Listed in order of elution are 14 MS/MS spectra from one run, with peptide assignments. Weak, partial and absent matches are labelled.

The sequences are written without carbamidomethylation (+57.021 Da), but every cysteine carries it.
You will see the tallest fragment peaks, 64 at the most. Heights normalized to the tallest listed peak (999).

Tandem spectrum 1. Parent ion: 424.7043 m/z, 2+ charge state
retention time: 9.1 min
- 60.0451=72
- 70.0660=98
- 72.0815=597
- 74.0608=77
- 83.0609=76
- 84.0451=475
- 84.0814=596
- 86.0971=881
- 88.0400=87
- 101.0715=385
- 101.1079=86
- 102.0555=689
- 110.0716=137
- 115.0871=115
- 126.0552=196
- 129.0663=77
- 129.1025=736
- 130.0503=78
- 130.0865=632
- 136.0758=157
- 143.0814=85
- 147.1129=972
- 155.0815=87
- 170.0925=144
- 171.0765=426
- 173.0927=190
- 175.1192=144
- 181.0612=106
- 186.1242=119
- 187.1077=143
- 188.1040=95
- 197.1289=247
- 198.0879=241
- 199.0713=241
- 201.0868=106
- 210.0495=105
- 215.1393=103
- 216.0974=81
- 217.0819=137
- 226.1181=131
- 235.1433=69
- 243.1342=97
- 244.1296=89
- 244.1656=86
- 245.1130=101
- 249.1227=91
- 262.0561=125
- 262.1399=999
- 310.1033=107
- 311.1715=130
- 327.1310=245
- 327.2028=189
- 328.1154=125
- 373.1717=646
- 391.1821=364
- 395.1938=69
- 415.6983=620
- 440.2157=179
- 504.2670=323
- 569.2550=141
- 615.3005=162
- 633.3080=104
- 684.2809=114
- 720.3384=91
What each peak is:
- 60.05: immonium S
- 84.05: immonium E-H2O
- 84.08: immonium K-NH3
- 86.10: immonium L/I
- 88.04: immonium D
- 101.07: a1+
- 101.11: immonium K
- 102.06: immonium E
- 129.10: y1-H2O+
- 130.09: y1-NH3+
- 147.11: y1+
- 188.10: a2+
- 198.09: b2-H2O+
- 199.07: b2-NH3+
- 215.14: EI-CO internal
- 216.10: b2+
- 217.08: SE internal
- 243.13: EI internal
- 244.13: y2-H2O+
- 245.11: y2-NH3+
- 262.14: y2+
- 327.13: b3-H2O+
- 328.12: b3-NH3+
- 373.17: y3-H2O+
- 391.18: y3+
- 415.70: prec-H2O++
- 440.22: b4-H2O+
- 504.27: y4+
- 569.26: b5-H2O+
- 615.30: y5-H2O+
- 633.31: y5+
- 684.28: b6-H2O+
- 720.34: y6+
Match: QSEIEDK
P(correct): 0.99

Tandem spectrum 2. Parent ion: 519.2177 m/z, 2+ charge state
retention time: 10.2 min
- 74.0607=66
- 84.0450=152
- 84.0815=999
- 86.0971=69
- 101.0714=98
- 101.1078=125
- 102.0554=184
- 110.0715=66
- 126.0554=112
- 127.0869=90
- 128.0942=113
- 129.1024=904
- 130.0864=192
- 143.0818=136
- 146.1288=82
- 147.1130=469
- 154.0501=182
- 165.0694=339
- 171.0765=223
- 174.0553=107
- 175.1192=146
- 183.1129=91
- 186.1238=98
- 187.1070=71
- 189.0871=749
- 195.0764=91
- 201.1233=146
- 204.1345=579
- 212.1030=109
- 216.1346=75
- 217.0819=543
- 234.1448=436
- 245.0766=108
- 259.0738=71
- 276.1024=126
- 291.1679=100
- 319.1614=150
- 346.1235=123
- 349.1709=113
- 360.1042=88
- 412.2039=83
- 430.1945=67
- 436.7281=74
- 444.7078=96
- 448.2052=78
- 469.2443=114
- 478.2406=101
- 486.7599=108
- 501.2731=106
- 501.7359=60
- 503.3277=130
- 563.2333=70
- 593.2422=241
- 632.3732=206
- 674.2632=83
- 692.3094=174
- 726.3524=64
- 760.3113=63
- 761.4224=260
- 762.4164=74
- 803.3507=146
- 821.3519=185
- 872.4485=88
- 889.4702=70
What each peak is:
- 84.05: immonium E-H2O
- 84.08: immonium K-NH3
- 101.11: immonium K
- 102.06: immonium E
- 129.10: y1-H2O+
- 130.09: y1-NH3+
- 147.11: y1+
- 189.09: a2+
- 216.13: y2-H2O+
- 217.08: b2+
- 234.14: y2+
- 346.12: b3+
- 349.17: y3+
- 360.10: DED internal
- 593.24: y5+
- 692.31: y6+
- 821.35: y7+
Match: SEEVDEDSK
P(correct): 0.99

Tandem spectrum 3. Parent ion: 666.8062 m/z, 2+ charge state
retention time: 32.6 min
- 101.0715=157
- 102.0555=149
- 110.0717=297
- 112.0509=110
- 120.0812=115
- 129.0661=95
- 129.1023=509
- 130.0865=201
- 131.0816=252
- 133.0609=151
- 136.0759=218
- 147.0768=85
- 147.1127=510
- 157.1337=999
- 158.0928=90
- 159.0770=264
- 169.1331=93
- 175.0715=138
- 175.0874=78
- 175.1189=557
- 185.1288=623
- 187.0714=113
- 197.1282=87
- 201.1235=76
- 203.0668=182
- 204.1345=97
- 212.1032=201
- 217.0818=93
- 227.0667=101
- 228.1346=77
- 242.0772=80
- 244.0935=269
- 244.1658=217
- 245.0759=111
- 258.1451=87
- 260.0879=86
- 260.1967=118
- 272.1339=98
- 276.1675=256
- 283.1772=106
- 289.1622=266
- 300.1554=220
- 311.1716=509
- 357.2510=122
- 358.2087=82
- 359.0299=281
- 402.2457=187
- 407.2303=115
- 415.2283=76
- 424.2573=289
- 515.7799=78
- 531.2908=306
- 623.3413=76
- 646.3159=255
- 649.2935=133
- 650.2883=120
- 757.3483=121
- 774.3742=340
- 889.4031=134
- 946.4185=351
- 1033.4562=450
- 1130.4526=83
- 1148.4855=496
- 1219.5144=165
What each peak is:
- 101.07: immonium Q
- 102.06: immonium E
- 157.13: a2+
- 158.09: y1-NH3+
- 159.08: AD-CO internal
- 175.07: DS-CO internal
- 175.12: y1+
- 185.13: b2+
- 187.07: AD internal
- 203.07: DS internal
- 217.08: DE-CO internal
- 227.07: DE-H2O internal
- 228.13: IN internal
- 242.08: DSG-H2O internal
- 244.09: DQ internal
- 245.08: DE internal
- 260.09: DSG internal
- 272.13: y2-NH3+
- 289.16: y2+
- 300.16: b3+
- 402.25: y3+
- 531.29: y4+
- 646.32: y5+
- 757.35: y6-NH3+
- 774.37: y6+
- 889.40: y7+
- 946.42: y8+
- 1033.46: y9+
- 1148.49: y10+
- 1219.51: y11+
Match: LADSGDQDEINR
P(correct): 0.99

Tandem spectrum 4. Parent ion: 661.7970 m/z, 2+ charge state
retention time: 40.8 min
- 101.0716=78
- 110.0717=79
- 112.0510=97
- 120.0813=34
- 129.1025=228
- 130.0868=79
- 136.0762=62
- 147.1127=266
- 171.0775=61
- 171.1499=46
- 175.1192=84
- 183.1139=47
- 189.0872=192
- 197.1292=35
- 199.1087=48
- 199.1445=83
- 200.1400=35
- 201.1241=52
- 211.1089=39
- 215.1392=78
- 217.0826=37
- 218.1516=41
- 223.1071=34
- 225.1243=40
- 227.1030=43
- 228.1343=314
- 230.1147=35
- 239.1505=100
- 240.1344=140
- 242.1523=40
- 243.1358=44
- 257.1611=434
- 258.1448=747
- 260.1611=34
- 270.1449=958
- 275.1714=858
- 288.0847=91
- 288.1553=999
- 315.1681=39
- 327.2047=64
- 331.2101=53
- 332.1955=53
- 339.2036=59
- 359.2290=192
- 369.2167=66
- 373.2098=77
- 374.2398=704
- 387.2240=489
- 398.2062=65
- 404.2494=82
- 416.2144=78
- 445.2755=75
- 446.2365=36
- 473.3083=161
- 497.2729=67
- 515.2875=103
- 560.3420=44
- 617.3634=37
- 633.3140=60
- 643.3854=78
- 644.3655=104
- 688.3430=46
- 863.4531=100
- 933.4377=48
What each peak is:
- 101.07: immonium Q
- 175.12: y1+
- 215.14: a2+
- 225.12: b2-H2O+
- 243.14: b2+
- 257.16: y2-NH3+
- 331.21: y3+
- 446.24: y4+
- 688.34: y6+
Match: ELMNM[+15.9949]NQDGVR
P(correct): 0.60
Not ruled out: ELM[+15.9949]NMNQDGVR [0.30]
The fragments leave the site open.

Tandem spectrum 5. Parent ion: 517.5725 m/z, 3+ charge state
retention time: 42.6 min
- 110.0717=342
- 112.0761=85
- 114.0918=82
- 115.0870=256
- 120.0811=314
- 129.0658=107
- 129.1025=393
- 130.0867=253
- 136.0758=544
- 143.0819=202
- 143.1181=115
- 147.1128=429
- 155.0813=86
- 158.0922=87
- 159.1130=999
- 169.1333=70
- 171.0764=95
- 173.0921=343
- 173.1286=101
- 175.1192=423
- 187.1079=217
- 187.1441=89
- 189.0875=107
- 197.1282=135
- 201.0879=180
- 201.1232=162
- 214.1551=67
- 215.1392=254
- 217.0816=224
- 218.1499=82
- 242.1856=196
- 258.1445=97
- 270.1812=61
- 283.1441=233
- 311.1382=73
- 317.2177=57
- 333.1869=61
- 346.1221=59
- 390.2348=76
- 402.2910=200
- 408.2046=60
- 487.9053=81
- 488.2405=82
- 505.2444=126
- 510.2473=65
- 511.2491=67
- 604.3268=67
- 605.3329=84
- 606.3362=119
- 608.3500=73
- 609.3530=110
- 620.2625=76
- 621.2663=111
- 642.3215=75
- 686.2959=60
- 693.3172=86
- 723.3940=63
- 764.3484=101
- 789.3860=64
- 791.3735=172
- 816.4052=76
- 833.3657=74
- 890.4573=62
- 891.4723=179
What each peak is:
- 110.07: immonium H
- 120.08: immonium F
- 129.10: y1-H2O+
- 130.09: y1-NH3+
- 147.11: y1+
- 159.11: a2+
- 187.11: b2+
- 201.12: y2-NH3+
- 218.15: y2+
- 346.12: TDE internal
- 390.23: y4+
- 488.24: y5-NH3+
- 510.25: y9++
- 642.32: y6+
- 789.39: y7+
Match: SVTDETEFHDTAAK
P(correct): 0.99

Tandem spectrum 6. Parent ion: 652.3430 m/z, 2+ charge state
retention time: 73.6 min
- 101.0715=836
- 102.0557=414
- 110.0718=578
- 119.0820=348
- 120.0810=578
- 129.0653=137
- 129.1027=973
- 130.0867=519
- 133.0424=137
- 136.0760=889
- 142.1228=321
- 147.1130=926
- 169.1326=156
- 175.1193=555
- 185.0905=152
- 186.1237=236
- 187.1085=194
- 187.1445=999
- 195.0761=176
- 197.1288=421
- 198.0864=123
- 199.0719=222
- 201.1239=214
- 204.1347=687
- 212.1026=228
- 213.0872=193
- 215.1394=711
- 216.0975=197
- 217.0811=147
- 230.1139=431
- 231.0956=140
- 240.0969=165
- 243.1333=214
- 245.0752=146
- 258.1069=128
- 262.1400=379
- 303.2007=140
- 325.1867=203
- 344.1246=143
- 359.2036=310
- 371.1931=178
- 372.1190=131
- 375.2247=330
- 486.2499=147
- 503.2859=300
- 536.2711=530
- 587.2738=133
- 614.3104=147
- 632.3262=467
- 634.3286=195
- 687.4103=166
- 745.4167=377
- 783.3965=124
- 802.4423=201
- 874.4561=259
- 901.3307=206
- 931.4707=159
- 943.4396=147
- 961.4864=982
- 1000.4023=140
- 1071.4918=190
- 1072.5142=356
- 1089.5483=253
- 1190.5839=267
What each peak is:
- 101.07: immonium Q
- 102.06: immonium E
- 129.10: y1-H2O+
- 130.09: y1-NH3+
- 147.11: y1+
- 187.14: a2+
- 197.13: b2-H2O+
- 198.09: QS-H2O internal
- 199.07: SE-H2O internal
- 212.10: TQ-H2O internal
- 215.14: b2+
- 216.10: QS internal
- 217.08: SE internal
- 230.11: TQ internal
- 240.10: EQ-H2O internal
- 243.13: EI internal
- 258.11: EQ internal
- 262.14: y2+
- 325.19: b3-H2O+
- 371.19: IEQ internal
- 375.22: y3+
- 503.29: y4+
- 536.27: y9-H2O++
- 614.31: y5-H2O+
- 632.33: y5+
- 745.42: y6+
- 783.40: b7-H2O+
- 874.46: y7+
- 961.49: y8+
- 1072.51: y9-NH3+
- 1089.55: y9+
- 1190.58: y10+
Match: ITQSEIEQLDK
P(correct): 0.99

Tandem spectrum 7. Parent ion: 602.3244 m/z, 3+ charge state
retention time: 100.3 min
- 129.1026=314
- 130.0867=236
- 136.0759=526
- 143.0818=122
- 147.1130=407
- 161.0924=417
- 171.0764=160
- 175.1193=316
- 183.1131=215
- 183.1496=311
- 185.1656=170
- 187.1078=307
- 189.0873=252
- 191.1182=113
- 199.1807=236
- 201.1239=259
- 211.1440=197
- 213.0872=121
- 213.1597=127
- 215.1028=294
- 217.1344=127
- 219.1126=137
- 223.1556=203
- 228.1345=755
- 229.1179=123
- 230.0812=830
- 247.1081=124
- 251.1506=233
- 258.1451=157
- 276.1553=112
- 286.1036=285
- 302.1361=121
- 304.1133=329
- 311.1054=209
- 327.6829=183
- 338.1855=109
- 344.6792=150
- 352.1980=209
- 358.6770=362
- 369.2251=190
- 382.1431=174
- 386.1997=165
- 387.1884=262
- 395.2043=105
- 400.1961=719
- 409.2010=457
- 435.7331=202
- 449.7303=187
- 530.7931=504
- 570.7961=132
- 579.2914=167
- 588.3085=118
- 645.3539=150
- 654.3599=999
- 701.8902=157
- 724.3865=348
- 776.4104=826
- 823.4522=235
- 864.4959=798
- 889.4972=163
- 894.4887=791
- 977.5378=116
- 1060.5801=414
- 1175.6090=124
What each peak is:
- 136.08: immonium Y
- 175.12: y1+
- 223.16: a2+
- 251.15: b2+
- 352.20: a3+
- 358.68: b7++
- 369.23: y3+
- 395.20: GHTV internal
- 400.20: b8-H2O++
- 409.20: b8++
- 449.73: b9-H2O++
- 579.29: b6+
- 776.41: y6+
- 889.50: y7+
Match: HLEAAGHTVIPFYPPR
P(correct): 0.99
Likely co-fragmented peptide: YM[+15.9949]AVCLLYR, 2+, precursor 602.80. Ions: b2+ 311.11, y2+ 338.19, b3+ 382.14, y5+ 724.39, y6+ 823.45, y7+ 894.49

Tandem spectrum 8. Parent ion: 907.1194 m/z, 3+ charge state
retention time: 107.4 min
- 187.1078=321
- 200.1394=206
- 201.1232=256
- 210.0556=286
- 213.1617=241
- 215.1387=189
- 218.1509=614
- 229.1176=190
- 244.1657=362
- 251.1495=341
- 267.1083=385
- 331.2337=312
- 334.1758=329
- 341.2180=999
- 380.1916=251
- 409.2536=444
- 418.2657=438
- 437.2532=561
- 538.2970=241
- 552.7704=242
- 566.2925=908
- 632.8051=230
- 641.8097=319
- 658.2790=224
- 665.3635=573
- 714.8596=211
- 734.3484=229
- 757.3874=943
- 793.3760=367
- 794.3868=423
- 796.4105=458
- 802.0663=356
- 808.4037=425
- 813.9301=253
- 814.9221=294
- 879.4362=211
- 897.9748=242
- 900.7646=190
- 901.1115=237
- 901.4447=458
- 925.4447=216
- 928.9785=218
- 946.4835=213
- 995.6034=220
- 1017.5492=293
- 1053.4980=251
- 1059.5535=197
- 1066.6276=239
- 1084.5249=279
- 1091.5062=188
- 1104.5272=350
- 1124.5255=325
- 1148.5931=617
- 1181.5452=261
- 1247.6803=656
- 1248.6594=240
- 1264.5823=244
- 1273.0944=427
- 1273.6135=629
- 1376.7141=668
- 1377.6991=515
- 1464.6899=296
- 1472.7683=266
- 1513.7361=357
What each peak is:
- 201.12: b2+
- 552.77: y10++
- 714.86: y13++
- 734.35: b6+
- 802.07: y21+++
- 808.40: b14++
- 814.92: y15++
- 879.44: y16++
- 901.11: prec-H2O+++
- 901.44: prec-NH3+++
- 928.98: y17++
- 1084.52: b20++
- 1091.51: b9+
- 1104.53: y10+
- 1124.53: y20++
- 1264.58: b23-NH3++
- 1273.09: b23++
- 1273.61: b11-H2O+
Match: VTDRFDEVELSPARPPSAAEYVDR
P(correct): 0.90

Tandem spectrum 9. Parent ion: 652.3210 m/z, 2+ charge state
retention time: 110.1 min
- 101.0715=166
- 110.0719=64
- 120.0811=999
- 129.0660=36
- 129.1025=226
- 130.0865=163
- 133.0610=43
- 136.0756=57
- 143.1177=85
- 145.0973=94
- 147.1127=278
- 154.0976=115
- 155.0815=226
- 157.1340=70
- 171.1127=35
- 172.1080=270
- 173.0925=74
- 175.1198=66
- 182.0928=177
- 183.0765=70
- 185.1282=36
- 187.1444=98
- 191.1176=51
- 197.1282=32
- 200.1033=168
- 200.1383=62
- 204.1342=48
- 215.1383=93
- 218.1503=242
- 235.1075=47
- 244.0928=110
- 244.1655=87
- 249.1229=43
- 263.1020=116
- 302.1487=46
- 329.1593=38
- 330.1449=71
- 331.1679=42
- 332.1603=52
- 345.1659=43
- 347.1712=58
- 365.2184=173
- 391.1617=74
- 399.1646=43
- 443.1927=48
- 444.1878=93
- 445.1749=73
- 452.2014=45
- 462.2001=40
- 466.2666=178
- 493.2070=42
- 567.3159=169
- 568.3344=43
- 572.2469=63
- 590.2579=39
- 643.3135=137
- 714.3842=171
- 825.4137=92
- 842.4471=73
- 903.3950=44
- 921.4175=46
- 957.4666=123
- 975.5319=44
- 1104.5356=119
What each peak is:
- 101.07: a1+
- 120.08: immonium F
- 129.10: y1-H2O+
- 130.09: y1-NH3+
- 147.11: y1+
- 172.11: a2+
- 182.09: b2-H2O+
- 183.08: b2-NH3+
- 200.10: b2+
- 200.14: y2-H2O+
- 218.15: y2+
- 235.11: FD-CO internal
- 244.09: DQ internal
- 249.12: FT internal
- 263.10: FD internal
- 329.16: b3-H2O+
- 330.14: b3-NH3+
- 347.17: b3+
- 365.22: y3+
- 391.16: FDQ internal
- 444.19: b4-H2O+
- 445.17: b4-NH3+
- 462.20: b4+
- 466.27: y4+
- 567.32: y5+
- 572.25: b5-H2O+
- 590.26: b5+
- 643.31: prec-H2O++
- 714.38: y6+
- 825.41: y7-NH3+
- 842.45: y7+
- 921.42: b8-H2O+
- 957.47: y8+
- 1104.54: y9+
Match: QAFDQFTTFAK
P(correct): 0.99

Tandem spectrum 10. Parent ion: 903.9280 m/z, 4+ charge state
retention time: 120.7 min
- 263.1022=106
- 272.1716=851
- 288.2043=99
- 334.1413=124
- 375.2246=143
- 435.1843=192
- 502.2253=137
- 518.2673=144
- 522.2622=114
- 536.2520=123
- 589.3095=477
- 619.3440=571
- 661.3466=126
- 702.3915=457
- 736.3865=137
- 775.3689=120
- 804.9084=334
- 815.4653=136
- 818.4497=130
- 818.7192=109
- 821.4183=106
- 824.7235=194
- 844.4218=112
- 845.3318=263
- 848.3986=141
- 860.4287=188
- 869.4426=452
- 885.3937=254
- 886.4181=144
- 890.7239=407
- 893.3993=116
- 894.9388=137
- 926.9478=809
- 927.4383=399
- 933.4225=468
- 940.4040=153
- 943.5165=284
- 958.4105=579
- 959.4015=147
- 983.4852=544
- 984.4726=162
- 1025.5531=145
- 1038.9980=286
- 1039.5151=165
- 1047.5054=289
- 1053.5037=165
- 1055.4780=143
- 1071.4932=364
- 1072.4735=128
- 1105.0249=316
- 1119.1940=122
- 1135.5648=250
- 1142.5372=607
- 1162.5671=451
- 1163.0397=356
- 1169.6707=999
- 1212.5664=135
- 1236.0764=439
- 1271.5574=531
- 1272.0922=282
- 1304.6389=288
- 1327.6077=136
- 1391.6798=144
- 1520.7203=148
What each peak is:
- 263.10: FD internal
- 334.14: AFD internal
- 518.27: y4+
- 536.25: b9++
- 589.31: y5+
- 702.39: y6+
- 736.39: y12++
- 775.37: y19+++
- 804.91: y13++
- 815.47: y7+
- 845.33: b7+
- 860.43: y14-H2O++
- 869.44: y14++
- 890.72: b22+++
- 926.95: y15++
- 933.42: b23+++
- 940.40: b8-H2O+
- 943.52: y8+
- 958.41: b8+
- 983.49: y16++
- 1039.00: y17-NH3++
- 1047.51: y17++
- 1053.50: b9-H2O+
- 1071.49: b9+
- 1105.02: y18++
- 1142.54: b10+
- 1162.57: y19++
- 1236.08: y20++
Match: EEADRDELLAFDDQLDEHRQEDQLIANTQR
P(correct): 0.99

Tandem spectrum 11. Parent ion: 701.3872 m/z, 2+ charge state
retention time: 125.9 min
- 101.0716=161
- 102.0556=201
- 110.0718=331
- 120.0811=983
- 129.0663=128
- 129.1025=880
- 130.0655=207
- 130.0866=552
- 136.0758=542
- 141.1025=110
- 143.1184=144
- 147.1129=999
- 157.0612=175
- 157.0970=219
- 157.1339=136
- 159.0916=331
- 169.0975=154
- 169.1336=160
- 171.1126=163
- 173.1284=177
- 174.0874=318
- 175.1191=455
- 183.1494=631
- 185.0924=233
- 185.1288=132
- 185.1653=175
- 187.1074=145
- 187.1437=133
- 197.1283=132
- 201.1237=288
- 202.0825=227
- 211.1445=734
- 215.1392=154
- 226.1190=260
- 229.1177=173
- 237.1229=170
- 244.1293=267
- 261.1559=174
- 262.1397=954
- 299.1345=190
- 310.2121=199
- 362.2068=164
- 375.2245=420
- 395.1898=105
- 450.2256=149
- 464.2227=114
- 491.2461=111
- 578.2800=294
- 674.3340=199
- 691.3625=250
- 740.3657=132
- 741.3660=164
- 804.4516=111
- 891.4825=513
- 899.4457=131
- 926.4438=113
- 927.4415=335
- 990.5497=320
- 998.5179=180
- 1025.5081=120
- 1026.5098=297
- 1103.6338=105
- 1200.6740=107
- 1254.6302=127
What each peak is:
- 102.06: immonium E
- 129.10: y1-H2O+
- 130.09: y1-NH3+
- 147.11: y1+
- 174.09: a2+
- 202.08: b2+
- 244.13: y2-NH3+
- 261.16: y2+
- 299.13: b3+
- 310.21: PLV internal
- 362.21: y3+
- 395.19: b4-NH3+
- 491.25: y4+
- 578.28: y5+
- 674.33: y6-NH3+
- 691.36: y6+
- 804.45: y7+
- 891.48: y8+
- 990.55: y9+
- 1103.63: y10+
- 1200.67: y11+
Match: NSPLVSILSETNK
P(correct): 0.99

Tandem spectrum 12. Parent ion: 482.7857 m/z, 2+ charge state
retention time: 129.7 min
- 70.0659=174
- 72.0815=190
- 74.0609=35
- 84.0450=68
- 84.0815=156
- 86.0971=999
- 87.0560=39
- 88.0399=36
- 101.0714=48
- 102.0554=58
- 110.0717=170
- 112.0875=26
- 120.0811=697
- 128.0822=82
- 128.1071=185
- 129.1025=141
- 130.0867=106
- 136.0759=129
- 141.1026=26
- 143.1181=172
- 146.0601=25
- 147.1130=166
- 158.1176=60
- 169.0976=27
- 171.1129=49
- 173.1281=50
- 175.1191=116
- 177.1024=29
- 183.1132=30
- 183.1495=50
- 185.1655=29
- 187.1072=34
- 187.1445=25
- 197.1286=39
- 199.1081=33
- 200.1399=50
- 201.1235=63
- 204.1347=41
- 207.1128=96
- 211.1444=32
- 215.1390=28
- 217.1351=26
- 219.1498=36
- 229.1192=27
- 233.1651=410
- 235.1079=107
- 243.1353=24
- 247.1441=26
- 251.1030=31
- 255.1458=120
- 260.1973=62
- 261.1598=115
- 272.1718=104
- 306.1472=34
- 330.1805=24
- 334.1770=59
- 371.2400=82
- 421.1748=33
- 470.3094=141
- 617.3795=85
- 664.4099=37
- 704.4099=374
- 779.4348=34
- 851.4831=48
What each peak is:
- 70.07: immonium P
- 72.08: immonium V
- 86.10: immonium L/I
- 112.09: immonium R-NH3
- 120.08: immonium F
- 175.12: y1+
- 197.13: VP internal
- 207.11: FS-CO internal
- 219.15: FV-CO internal
- 233.17: a2+
- 235.11: FS internal
- 247.14: FV internal
- 255.15: y2-NH3+
- 261.16: b2+
- 272.17: y2+
- 330.18: b3-H2O+
- 334.18: SFV internal
- 371.24: y3+
- 470.31: y4+
- 617.38: y5+
- 704.41: y6+
- 851.48: y7+
Match: LFSFVVPR
P(correct): 0.99

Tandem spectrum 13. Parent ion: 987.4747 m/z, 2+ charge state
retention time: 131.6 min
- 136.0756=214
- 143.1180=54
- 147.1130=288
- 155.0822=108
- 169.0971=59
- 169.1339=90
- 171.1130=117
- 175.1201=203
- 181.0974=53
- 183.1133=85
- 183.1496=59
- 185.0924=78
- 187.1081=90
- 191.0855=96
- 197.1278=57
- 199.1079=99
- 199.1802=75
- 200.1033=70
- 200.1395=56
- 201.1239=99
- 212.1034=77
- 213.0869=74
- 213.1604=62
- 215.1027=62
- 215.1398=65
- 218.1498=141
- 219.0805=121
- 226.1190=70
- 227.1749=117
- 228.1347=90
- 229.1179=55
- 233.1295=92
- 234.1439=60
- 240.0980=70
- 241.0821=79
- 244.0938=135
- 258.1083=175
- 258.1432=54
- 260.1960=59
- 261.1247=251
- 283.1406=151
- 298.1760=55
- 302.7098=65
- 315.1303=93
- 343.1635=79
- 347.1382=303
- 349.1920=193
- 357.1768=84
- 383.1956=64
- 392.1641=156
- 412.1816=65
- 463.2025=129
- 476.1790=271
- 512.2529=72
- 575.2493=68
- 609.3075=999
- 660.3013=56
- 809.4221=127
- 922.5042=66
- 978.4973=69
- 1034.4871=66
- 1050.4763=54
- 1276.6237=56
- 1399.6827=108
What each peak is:
- 136.08: immonium Y
- 147.11: y1+
- 155.08: b2-CH4SO+
- 191.09: a2+
- 200.10: AQ internal
- 200.14: y2-H2O+
- 201.12: y2-NH3+
- 218.15: y2+
- 219.08: b2+
- 229.12: EV internal
- 233.13: PY-CO internal
- 240.10: QE-H2O internal
- 244.09: NE internal
- 258.11: QE internal
- 261.12: PY internal
- 283.14: b3-CH4SO+
- 298.18: SIP internal
- 315.13: NEA internal
- 347.14: b3+
- 349.19: y3+
- 357.18: QEV internal
- 392.16: PYM internal
- 412.18: b4-CH4SO+
- 463.20: PYMA internal
- 476.18: b4+
- 512.25: y4+
- 575.25: b5+
- 609.31: y5+
- 809.42: y7+
- 922.50: y8+
- 1399.68: y12+
Match: M[+15.9949]AQEVYNEAISIPYMAK
P(correct): 0.99

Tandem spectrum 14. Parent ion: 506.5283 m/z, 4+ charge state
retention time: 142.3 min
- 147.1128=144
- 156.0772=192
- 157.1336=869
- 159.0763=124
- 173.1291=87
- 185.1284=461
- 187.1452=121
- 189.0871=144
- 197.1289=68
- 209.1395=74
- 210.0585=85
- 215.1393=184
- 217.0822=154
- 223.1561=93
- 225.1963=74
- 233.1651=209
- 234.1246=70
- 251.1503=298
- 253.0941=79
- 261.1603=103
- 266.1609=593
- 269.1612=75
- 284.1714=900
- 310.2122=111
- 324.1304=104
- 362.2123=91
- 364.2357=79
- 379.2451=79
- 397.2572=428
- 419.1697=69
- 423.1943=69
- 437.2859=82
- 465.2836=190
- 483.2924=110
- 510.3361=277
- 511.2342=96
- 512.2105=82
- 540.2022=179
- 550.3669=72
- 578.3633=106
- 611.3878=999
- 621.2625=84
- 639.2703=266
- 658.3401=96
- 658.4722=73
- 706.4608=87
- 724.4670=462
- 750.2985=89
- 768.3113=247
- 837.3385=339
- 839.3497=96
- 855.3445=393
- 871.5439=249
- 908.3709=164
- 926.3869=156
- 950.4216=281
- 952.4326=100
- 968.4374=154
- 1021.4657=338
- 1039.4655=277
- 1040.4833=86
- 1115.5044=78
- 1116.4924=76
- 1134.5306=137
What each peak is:
- 147.11: y1+
- 157.13: a2+
- 159.08: AS internal
- 185.13: b2+
- 187.15: LT-CO internal
- 189.09: SE-CO internal
- 197.13: LT-H2O internal
- 215.14: LT internal
- 217.08: SE internal
- 223.16: LH-CO internal
- 233.17: IF-CO internal
- 251.15: LH internal
- 253.09: DH internal
- 261.16: IF internal
- 266.16: y2-H2O+
- 284.17: y2+
- 324.13: ADH internal
- 364.24: LLH internal
- 379.25: y3-H2O+
- 397.26: y3+
- 465.28: TLLH internal
- 510.34: y4+
- 511.23: b10-H2O++
- 611.39: y5+
- 706.46: y6-H2O+
- 724.47: y6+
- 871.54: y7+
- 952.43: b9+
- 1021.47: b10-H2O+
- 1039.47: b10+
- 1134.53: b11-H2O+
Match: LASEADHVESIFLTLLHK
P(correct): 0.99

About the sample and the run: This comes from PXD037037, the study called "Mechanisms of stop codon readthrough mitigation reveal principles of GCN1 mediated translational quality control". The study's record names Caenorhabditis elegans and Homo sapiens. The study examines how metazoan cells clear proteins made by stop codon readthrough into the 3′UTR, involving the BAG6 chaperone complex and the ribosome collision sensor GCN1. Proteomics covers affinity pull-downs (GFP-Trap interactome and mRNA pull-down of a YFP reporter) from C. elegans and samples from human HEK293 cells. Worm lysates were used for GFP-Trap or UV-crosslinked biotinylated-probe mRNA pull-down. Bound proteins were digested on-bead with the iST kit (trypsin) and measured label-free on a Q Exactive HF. Proteins were cut into peptides with trypsin. Instrument = Q Exactive HF; fragmentation = HCD.